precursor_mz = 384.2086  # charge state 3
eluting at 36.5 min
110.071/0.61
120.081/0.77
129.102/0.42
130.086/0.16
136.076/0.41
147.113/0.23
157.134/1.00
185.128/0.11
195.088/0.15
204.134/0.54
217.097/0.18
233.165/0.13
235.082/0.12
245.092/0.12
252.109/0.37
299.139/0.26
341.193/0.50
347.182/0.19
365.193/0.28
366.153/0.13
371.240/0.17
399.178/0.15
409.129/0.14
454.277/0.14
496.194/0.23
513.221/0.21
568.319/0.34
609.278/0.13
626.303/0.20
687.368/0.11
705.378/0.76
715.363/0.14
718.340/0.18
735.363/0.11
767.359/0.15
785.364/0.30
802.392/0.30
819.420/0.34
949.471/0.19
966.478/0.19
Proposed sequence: ALFNHNIHGK
Conf.: 0.99
Monoisotopic mass: 1149.6043 Da; Precursor mass error: -0.3 ppm; Bonds covered: 8 of 9; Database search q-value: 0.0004; Measured neutral mass: 1149.604 Da; Residues the ladder does not order: A1-L2
Assigned peaks:
* 147.11 = y1+ +K
* 204.13 = y2+ +G
* 341.19 = y3+ +H
* 454.28 = y4+ +I
* 568.32 = y5+ +N
* 705.38 = y6+ +H
* 819.42 = y7+ +N
* 185.13 = b2+ +AL
* 129.10 = y1-H2O+
* 130.09 = y1-NH3+
* 802.39 = y7-NH3+
* 949.47 = y8-NH3+
* 157.13 = a2+
* 195.09 = HG internal
* 252.11 = NH internal
* 365.19 = HNI internal
* 366.15 = NHN internal
* 399.18 = FNH internal
* 513.22 = FNHN internal
* 110.07 = imm H
* 120.08 = imm F

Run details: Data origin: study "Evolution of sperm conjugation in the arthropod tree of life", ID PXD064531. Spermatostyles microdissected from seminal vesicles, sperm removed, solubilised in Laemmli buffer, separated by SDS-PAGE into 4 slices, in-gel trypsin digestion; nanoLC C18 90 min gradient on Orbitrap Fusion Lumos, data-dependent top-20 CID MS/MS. Sample conditions: organism: Cuerna striata; material: spermatostyles (pooled from several males); extract: SDS-PAGE gel slice, in-gel tryptic digest; fraction: gel slice 3. Peptides were produced with trypsin as the protease. Acquisition instrument: Orbitrap Fusion Lumos.